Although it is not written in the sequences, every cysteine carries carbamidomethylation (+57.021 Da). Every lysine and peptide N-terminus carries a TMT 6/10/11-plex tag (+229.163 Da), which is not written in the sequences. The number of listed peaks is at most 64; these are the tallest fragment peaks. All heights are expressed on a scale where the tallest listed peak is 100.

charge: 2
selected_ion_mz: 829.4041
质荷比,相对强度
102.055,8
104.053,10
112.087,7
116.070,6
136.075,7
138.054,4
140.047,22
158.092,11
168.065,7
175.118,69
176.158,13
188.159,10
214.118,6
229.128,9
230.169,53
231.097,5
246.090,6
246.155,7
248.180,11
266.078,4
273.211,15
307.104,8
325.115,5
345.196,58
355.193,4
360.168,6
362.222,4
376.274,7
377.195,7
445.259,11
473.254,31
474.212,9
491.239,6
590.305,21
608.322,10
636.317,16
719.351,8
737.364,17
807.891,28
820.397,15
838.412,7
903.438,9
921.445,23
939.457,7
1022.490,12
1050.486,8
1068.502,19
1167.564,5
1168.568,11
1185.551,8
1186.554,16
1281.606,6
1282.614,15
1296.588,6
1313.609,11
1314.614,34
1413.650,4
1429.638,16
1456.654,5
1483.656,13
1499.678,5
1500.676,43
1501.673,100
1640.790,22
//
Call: DQYTTTEVNMAR [almost certain]
Modified residues: only the fixed ones; Formula: C66[13C]4H113N18[15N]O25S; Calculated mass: 1656.7980 Da; Precursor error: -2.6 ppm; Explained intensity: 55%; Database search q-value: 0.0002; Protein match: Prefoldin subunit 3 (NEMVEDRAFT_v1g176056, A7T0Y5); Taxon: Nematostella vectensis; Precursor neutral mass: 1656.794 Da
Fragment annotation: 102.055 E immonium; 104.053 M immonium; 112.087 R-NH3 immonium; 136.075 Y immonium; 158.092 y1-NH3; 175.118 y1; 214.118 int(VN); 229.128 y2-NH3; 230.169 whole tag; 231.097 int(TE); 246.090 int(NM); 246.155 y2; 345.196 b1; 360.168 y3-NH3; 377.195 y3; 445.259 a2; 473.254 b2; 474.212 y4-NH3; 491.239 y4; 590.305 y5; 608.322 a3; 636.317 b3; 719.351 y6; 737.364 b4; 820.397 y7; 838.412 b5; 903.438 y8-H2O; 921.445 y8; 939.457 b6; 1022.490 y9; 1050.486 b7-H2O; 1068.502 b7; 1167.564 b8; 1185.551 y10; 1281.606 b9; 1296.588 y11-NH3; 1313.609 y11

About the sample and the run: The biological source of the sample is Nematostella vectensis. Experimental condition: material: decellularized mesoglea (extracellular matrix). Enzyme: trypsin. Acquisition was done on Q Exactive.